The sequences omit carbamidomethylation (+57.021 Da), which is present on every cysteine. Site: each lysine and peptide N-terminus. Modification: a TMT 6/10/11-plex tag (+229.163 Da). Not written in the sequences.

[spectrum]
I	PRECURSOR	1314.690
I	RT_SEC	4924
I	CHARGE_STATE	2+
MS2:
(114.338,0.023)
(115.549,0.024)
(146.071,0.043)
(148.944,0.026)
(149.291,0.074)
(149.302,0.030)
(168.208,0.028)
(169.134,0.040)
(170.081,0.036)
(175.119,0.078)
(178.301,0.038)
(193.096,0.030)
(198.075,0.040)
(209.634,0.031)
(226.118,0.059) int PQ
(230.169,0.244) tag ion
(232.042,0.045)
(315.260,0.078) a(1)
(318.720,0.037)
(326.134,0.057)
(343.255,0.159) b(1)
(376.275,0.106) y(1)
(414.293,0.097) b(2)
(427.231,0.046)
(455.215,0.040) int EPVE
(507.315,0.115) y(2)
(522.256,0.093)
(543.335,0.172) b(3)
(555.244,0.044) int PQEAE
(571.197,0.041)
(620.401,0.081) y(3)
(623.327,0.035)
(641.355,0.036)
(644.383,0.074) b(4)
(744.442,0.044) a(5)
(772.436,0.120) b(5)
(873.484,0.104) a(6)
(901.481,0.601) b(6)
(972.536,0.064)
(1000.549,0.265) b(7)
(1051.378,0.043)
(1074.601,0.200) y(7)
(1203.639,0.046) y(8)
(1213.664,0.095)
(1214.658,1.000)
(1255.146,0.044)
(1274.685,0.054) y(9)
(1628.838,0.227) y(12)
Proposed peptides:
  LAETQEVPQEAEPVEELMK (prob. 0.99)
PTMs: only the fixed ones
Backbone bonds with an ion: 13 of 18
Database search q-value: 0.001
Residues whose order the peaks leave open: P8-E10, P13-E16

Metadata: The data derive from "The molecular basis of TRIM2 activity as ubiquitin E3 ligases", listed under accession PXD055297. Species listed for the study: Homo sapiens and Mus musculus. Recorded for this sample: method: TMT isobaric labelling, high pH reversed-phase fractionation, nanoLC-MS/MS DDA; fraction: fraction 7. Proteolytic enzyme: trypsin. Acquired with HCD fragmentation.